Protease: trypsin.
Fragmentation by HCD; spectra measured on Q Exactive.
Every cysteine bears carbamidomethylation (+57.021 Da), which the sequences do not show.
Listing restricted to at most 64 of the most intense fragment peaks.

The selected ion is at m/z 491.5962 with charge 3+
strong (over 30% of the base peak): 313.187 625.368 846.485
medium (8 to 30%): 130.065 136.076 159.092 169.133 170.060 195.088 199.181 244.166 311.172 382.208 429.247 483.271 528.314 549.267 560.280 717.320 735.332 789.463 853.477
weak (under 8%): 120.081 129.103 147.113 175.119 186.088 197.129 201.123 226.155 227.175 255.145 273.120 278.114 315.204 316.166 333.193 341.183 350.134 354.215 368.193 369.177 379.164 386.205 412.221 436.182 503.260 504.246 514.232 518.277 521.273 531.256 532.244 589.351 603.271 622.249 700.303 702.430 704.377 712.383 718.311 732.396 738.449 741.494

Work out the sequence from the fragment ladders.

The precursor m/z of 491.5962 at charge 3+ translates to a neutral mass of 1471.767 Da.

For the y series, read from the C-terminus and start from water plus a proton (19.018):
y1 147.113: +128.095 = K
y2 244.166: +97.053 = P
y3 315.204: +71.038 = A
y4 429.247: +114.043 = N
y5 528.314: +99.067 = V
y6 625.368: +97.054 = P
y7 738.449: +113.081 = L/I
y8 853.477: +115.028 = D
Beyond the last y ion, up to the whole peptide (MH+): 619.30 = residues not identified by this step

The b series goes from the N-terminus, and its starting value is a proton (1.007):
b? 386.205: +385.198 = residues not identified by this step
b? 549.267: +163.062 = Y
b? 735.332: +186.065 = a gap, perhaps W, or A + D, or E + G

b 549.267 plus y 853.477 differs from the neutral mass plus two protons by 71.04 = A

These steps get as far as [385.198]YADLPVNAPK, leaving the gaps open. Read L as L or I.

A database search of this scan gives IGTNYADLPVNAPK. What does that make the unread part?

385.198 = IGTN (calculated 385.196)
Its calculated mass is 1471.767 Da, and the precursor gives 1471.767.

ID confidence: very high, 99%
Explained peaks: y1 at 147.11, y2 at 244.17, y3 at 315.20, y4 at 429.25, y5 at 528.31, y6 at 625.37, y6^2+ at 313.19, y7 at 738.45, y8 at 853.48, b4 at 386.21, b5 at 549.27, b7 at 735.33, y1-H2O at 129.10, y2-H2O at 226.16, y4-NH3 at 412.22, b4-H2O at 368.19, b4-NH3 at 369.18, b5-H2O at 531.26, b5-NH3 at 532.24, b7-H2O at 717.32, b7-NH3 at 718.31, a5 at 521.27, int PV-CO at 169.13, int NA at 186.09, int PV at 197.13, int GTN at 273.12, int NY at 278.11, int PVN at 311.17, int YAD at 350.13, int TNY at 379.16, int PVNA at 382.21, int GTNY at 436.18, immonium Y at 136.08
Looks chimeric with: HGSLGFLPR, charge 2, m/z 492.28; its peaks: y1 at 175.12, b2 at 195.09, y6 at 702.43, b7 at 712.38, y7 at 789.46, y8 at 846.49